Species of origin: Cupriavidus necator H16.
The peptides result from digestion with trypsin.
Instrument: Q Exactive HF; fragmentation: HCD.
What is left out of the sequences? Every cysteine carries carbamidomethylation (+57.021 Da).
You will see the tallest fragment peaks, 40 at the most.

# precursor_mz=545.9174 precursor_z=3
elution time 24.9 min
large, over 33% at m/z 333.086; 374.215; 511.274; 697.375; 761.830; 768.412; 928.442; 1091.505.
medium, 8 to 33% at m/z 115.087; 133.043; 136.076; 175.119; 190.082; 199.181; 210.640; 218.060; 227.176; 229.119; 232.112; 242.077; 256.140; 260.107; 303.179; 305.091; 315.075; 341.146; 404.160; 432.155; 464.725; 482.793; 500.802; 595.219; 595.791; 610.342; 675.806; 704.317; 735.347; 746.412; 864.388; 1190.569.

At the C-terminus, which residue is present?
That is arginine (R).

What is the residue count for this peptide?
It contains 14 residues.

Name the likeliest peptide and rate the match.
IN(deam)GCVYCASVHAQR
Assignment confidence: very high, 99%
Lower-ranked matches: none found

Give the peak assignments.
175.119 y1; 303.179 y2; 374.215 y3; 511.274 y4; 256.140 y4(2+); 610.342 y5; 697.375 y6; 768.412 y7; 928.442 y8; 464.725 y8(2+); 1091.505 y9; 1190.569 y10; 595.791 y10(2+); 675.806 y11(2+); 704.317 y12(2+); 761.830 y13(2+); 229.119 b2; 218.060 internal GC; 232.112 internal CV-CO; 260.107 internal CV; 333.086 internal N(deam)GC; 432.155 internal N(deam)GCV; 133.043 immonium C(cam); 136.076 immonium Y

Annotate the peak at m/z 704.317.
The annotation at m/z 704.317 is y12(2+), which stands for the last 12 residues (GCVYCASVHAQR), charge 2+.